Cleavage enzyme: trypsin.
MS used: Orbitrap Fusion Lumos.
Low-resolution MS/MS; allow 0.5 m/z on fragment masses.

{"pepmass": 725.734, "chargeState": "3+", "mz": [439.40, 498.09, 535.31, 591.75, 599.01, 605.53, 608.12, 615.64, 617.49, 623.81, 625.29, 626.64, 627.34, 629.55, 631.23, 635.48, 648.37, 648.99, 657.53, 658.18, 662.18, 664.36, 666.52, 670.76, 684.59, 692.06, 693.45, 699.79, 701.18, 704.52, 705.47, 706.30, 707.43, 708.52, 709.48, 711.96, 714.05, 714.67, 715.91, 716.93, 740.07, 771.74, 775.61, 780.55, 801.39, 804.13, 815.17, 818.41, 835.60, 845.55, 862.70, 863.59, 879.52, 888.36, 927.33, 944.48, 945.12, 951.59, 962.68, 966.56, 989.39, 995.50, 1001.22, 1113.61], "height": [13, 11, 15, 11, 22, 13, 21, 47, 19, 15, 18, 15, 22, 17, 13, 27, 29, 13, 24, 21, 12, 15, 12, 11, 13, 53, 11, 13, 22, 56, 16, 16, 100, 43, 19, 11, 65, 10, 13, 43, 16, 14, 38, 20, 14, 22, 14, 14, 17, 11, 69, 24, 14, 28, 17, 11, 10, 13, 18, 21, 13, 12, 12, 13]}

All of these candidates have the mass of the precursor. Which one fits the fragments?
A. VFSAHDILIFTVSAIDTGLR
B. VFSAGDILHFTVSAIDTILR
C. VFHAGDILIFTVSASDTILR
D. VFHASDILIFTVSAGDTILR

C
b and y ion matches: 4 for A, 5 for B, 16 for C and 6 for D.

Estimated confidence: very strong
Peak annotations: y11²⁺ = 605.53, b11²⁺ = 608.12, y5 = 617.49, b6 = 627.34, b12²⁺ = 657.53, y12²⁺ = 662.18, b13-H2O²⁺ = 692.06, b13²⁺ = 701.18, y6 = 704.52, y6+i = 705.47, y7 = 775.61, b8-H2O = 835.60, y8 = 862.70, y8+i = 863.59, b9 = 966.56, b19²⁺ = 1001.22, b10 = 1113.61